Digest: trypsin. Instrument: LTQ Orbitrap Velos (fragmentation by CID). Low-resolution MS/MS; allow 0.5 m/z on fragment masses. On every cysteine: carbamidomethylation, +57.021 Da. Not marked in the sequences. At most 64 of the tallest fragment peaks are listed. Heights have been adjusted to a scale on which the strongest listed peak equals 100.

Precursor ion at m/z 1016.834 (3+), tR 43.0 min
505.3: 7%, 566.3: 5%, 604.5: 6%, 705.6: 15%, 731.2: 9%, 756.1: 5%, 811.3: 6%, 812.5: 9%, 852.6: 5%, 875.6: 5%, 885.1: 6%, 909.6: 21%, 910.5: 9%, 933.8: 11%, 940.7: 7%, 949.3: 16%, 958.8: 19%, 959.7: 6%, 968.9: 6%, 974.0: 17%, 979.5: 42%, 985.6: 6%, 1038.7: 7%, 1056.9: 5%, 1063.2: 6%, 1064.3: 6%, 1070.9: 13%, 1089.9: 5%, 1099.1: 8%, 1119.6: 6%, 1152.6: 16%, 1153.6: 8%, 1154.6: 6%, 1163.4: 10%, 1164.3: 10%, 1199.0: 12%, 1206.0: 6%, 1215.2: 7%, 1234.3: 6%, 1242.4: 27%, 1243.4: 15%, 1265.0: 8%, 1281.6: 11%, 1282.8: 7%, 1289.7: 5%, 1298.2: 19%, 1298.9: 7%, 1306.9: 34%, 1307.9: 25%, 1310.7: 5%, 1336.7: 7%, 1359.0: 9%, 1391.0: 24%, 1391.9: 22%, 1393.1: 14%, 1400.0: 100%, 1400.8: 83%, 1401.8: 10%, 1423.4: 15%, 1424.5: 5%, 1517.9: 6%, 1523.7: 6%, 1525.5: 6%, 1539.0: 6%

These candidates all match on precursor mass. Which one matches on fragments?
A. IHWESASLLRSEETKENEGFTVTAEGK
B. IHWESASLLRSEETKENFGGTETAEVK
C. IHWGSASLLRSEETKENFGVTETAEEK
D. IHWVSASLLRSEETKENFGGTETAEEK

A, IHWESASLLRSEETKENEGFTVTAEGK. b and y ions matched to peaks: 25 for A, 18 for B, 7 for C and 5 for D.

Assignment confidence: almost certain
Fragment annotation:
| m/z | ion |
|---|---|
| 505.3 | y5 |
| 604.5 | y6 |
| 852.6 | y8 |
| 909.6 | y9 |
| 1038.7 | y10 |
| 1152.6 | y11 |
| 1281.6 | y12 |
| 756.1 | y14^2 |
| 1063.2 | y19^2 |
| 1119.6 | y20^2 |
| 1163.4 | y21^2 |
| 1199.0 | y22^2 |
| 1242.4 | y23^2 |
| 1306.9 | y24^2 |
| 1400.0 | y25^2 |
| 933.8 | y25^3 |
| 979.5 | y26^3 |
| 566.3 | b4 |
| 1539.0 | b13 |
| 949.3 | b16^2 |
| 1070.9 | b18^2 |
| 1099.1 | b19^2 |
| 1359.0 | b24^2 |
| 1423.4 | b25^2 |
| 1391.0 | y25-H2O^2 |
| 705.6 | y7 or y13^2 |
| 910.5 | y9 M+1 |
| 1153.6 | y11 M+1 |
| 1282.8 | y12 M+1 |